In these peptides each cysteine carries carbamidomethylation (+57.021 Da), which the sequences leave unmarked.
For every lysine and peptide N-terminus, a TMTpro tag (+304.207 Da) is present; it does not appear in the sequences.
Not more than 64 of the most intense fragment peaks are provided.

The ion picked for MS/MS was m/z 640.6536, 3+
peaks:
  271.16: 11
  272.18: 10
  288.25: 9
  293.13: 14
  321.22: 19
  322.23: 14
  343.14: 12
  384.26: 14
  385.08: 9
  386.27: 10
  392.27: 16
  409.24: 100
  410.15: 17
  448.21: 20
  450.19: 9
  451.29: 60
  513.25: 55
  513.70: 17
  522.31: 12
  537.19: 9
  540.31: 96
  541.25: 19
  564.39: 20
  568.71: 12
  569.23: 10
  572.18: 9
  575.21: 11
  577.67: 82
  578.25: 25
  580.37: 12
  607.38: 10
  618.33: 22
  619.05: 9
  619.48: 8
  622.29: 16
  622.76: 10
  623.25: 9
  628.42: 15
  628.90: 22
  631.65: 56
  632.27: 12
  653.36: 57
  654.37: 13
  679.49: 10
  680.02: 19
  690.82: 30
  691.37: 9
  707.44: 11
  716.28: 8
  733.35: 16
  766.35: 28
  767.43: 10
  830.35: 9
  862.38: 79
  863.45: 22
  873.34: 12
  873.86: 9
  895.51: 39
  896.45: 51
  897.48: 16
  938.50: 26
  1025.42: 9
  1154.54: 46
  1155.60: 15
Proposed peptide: SPEDEYELLMPHR
Conf.: near certain
PTMs: only the fixed ones
Calculated monoisotopic mass: 1918.9420 Da
Error: -1.6 ppm
Intensity explained: 56%
Bond coverage: 11 of 12
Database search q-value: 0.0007
Protein: Germinal center-associated signaling and motility protein (GCSAM, Q8N6F7)
Residues: 143-155
Organism: Homo sapiens
Precursor neutral mass: 1918.939 Da
Stretches of unproven order: P11-H12
Assignments:
| m/z | ion |
|---|---|
| 409.24 | y3 |
| 540.31 | y4 |
| 577.67 | b7^2+ |
| 862.38 | b5 |
| 653.36 | y5 |
| 513.25 | b6^2+ |
| 1154.54 | b7 |
| 895.51 | y7 |
| 690.82 | b9^2+ |
| 766.35 | y6 |
| 863.45 | b5 M+1 |
| 618.33 | b3 |
| 448.21 | y7^2+ |
| 541.25 | y4 M+1 |
| 410.15 | y3 M+1 |
| 733.35 | b4 |
| 392.27 | b1 |
| 1155.60 | b7 M+1 |
| 654.37 | y5 M+1 |
| 873.34 | b12^2+ |
| 522.31 | y4-H2O |
| 767.43 | y6 M+1 |
| 1025.42 | b6 |
| 716.28 | y11^2+ |

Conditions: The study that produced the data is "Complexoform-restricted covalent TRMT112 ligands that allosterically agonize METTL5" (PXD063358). Material from Homo sapiens was analysed. Sample details: strain: Ramos; material: cells; extract: streptavidin enrichment of probe-labelled proteins (protein-directed ABPP); method: TMT multiplex, MS3, Orbitrap; multiplexed conditions: DMSO or competitors FWG-1A, FWG-1B, FWG-2A, FWG-2B (50 µM, 3 h) followed by alkyne probes FWG-3A, FWG-3B, FWG-4A, FWG-4B (10 µM, 1 h); fraction: 05. Enzyme used for proteolysis: trypsin. Which fragmentation method? CID. Expect fragment mass errors of up to 0.5 m/z.